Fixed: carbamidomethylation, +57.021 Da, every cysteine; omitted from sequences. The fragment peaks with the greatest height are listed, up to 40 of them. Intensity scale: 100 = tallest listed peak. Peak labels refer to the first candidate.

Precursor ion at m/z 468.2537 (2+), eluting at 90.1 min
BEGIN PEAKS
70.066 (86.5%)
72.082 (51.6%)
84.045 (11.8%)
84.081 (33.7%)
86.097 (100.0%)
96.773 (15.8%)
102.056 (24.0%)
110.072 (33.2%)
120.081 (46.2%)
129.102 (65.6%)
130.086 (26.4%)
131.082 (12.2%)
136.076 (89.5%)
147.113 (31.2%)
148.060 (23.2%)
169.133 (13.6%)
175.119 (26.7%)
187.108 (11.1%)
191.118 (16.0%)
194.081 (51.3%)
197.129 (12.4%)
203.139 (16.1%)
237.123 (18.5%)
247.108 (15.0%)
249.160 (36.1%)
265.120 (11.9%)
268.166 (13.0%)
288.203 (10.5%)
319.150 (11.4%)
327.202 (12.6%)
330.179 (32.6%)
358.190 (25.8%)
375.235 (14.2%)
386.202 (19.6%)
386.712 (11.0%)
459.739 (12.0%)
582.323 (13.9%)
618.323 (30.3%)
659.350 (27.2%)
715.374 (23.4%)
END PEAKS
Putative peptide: unidentified
Precursor neutral mass: 934.493 Da

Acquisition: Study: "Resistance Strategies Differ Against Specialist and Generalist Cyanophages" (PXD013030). The peptides come from proteins digested with trypsin. Run on Q Exactive, fragmented with HCD.